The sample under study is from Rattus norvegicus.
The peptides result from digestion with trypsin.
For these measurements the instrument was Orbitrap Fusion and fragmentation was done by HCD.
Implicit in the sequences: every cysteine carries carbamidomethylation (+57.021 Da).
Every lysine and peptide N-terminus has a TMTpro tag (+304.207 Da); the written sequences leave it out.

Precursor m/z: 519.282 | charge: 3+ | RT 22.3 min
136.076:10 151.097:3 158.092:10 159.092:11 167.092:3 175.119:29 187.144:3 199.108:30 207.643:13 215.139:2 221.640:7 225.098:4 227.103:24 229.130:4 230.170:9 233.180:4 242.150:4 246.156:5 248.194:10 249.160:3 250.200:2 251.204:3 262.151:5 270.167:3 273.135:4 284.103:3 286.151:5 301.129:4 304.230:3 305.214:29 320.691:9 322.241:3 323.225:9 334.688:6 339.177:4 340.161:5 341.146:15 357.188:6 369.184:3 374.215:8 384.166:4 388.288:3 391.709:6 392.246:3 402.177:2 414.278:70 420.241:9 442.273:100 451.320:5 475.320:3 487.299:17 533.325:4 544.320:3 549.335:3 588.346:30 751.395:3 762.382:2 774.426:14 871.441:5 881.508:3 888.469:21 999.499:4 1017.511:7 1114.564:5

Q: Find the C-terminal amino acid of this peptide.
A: Residue: arginine (R).

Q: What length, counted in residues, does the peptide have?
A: It has 10 residues.

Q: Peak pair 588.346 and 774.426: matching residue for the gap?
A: For a gap of 186.080, the match is tryptophan (W), with residue mass 186.079.

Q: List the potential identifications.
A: HPENWTLQAR
Match probability: 99%

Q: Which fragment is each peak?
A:
158.092: y1-NH3
159.092: immonium W
175.119: y1
187.144: internal-TL-CO
199.108: internal-PE-CO
215.139: internal-TL
221.640: b1^2
227.103: internal-PE
229.130: y2-NH3
242.150: internal-LQ
246.156: y2
270.167: b2^2
273.135: internal-NW-CO
301.129: internal-NW
305.214: tag ion
334.688: b3^2
341.146: internal-PEN
357.188: y3-NH3
374.215: y3
384.166: internal-NWT-H2O
391.709: b4^2
402.177: internal-NWT
414.278: a1
442.273: b1
487.299: y4
588.346: y5
774.426: y6
871.441: y7-NH3
888.469: y7
999.499: y8-H2O
1017.511: y8
1114.564: y9

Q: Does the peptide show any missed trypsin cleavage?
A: Missed sites: 0.